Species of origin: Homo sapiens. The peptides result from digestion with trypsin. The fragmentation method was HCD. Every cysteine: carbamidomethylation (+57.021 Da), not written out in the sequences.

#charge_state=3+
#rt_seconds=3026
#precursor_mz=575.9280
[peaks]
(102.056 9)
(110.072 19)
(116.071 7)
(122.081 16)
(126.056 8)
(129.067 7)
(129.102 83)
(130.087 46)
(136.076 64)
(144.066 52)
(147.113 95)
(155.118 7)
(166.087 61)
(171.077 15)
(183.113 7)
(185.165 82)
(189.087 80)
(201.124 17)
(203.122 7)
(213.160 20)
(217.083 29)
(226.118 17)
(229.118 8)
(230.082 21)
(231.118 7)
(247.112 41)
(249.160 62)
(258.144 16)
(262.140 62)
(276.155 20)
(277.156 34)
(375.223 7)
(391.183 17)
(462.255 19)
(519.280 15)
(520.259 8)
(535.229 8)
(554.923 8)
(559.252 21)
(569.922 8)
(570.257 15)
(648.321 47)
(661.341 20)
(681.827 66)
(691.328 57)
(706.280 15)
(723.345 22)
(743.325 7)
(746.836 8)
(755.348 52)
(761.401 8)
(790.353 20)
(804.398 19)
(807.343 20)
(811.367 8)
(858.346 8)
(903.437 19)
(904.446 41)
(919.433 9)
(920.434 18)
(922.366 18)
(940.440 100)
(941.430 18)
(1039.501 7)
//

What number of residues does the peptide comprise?
The peptide has 15 residues.

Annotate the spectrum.
102.056 (immonium E), 129.102 (y1-18), 130.087 (y1-17), 147.113 (y1), 189.087 (a2), 217.083 (b2), 262.140 (y2), 375.223 (y3), 462.255 (y4), 559.252 (y10-18^2), 569.922 (parent-18^3), 570.257 (parent-17^3), 681.827 (y12^2), 691.328 (y6), 723.345 (y13-64^2), 746.836 (y13-17^2), 755.348 (y13^2), 804.398 (y7), 807.343 (b7), 919.433 (y8), 922.366 (b8)

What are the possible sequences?
DTM(ox)ARSEDLDNSIDK
P(correct): 99%

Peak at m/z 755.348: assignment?
The peak at m/z 755.348 is y13^2: the last 13 residues (MARSEDLDNSIDK), charge 2+.

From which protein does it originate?
Structural maintenance of chromosomes protein 3 (SMC3, Q9UQE7), residues 875 to 889.

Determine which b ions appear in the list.
b2, b7 and b8.